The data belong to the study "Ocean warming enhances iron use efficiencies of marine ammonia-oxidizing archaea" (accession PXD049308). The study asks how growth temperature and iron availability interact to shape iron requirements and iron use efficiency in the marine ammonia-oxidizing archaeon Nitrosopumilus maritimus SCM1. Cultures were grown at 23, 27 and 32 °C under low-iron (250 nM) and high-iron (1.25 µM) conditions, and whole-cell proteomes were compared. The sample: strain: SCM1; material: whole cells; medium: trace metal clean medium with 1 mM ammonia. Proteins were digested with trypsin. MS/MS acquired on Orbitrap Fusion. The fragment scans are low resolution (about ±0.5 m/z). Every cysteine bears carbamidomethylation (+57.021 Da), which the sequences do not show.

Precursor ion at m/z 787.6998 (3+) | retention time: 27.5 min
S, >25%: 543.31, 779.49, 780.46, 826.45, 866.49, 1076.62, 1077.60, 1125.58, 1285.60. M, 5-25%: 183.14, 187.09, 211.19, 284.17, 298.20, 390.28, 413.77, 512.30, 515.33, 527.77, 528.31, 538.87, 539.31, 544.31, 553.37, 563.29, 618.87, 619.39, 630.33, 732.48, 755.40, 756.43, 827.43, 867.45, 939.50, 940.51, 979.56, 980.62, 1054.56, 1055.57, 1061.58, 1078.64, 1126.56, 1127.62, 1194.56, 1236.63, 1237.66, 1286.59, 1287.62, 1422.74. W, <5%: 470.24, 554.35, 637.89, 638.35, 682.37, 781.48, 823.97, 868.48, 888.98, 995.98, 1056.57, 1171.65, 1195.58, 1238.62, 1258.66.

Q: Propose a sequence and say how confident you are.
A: DRDGVPDAIDACPLSPETYNR [near certain, 99%]

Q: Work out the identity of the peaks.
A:
y6(2+) 390.28
b8(2+) 413.77
b9(2+) 470.24
a5 515.33
b10(2+) 527.77
y9(2+) 538.87
b5 543.31
b5 13C 544.31
y4 553.37
b11(2+) 563.29
y10(2+) 618.87
y5 682.37
b7 755.40
b7 13C 756.43
y6 779.49
y6 13C 780.46
b8 826.45
b8 13C 827.43
y7 866.49
y7 13C 867.45
b9 939.50
b9 13C 940.51
y8 979.56
y8 13C 980.62
b10 1054.56
b10 13C 1055.57
y9 1076.62
y9 13C 1077.60
b11 1125.58
b11 13C 1126.56
y10 1236.63
y10 13C 1237.66
b12 1285.60
b12 13C 1286.59
y12 1422.74